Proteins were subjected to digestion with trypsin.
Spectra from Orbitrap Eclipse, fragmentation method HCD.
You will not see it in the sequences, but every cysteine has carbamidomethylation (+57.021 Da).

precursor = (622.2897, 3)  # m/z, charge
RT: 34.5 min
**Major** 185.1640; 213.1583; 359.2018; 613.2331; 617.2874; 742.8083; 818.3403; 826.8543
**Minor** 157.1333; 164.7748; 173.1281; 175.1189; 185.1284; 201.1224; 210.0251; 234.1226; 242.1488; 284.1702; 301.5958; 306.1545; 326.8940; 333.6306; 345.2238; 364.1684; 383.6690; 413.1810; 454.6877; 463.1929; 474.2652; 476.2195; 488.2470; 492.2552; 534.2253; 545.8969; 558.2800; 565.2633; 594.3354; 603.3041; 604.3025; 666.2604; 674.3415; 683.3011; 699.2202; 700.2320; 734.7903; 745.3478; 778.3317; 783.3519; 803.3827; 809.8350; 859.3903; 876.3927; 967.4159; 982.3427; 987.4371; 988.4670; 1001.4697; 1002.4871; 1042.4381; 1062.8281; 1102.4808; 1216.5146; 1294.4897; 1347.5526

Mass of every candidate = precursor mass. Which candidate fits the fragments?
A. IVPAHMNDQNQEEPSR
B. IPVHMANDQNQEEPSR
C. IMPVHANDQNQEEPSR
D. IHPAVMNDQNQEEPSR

Choice A, IVPAHMNDQNQEEPSR. Looking at matched b and y ions, we get 15 for A, 11 for B, 10 for C and 11 for D.

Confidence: 99%
Labelled peaks: 175.1189 -> y1, 359.2018 -> y3, 488.2470 -> y4, 617.2874 -> y5, 745.3478 -> y6, 859.3903 -> y7, 987.4371 -> y8, 1102.4808 -> y9, 1216.5146 -> y10, 1347.5526 -> y11, 742.8083 -> y12++, 778.3317 -> y13++, 826.8543 -> y14++, 876.3927 -> y15++, 213.1583 -> b2, 364.1684 -> y6-H2O++, 818.3403 -> y14-NH3++, 988.4670 -> b9-H2O, 185.1640 -> a2, 306.1545 -> internal PAH, 666.2604 -> internal PAHMND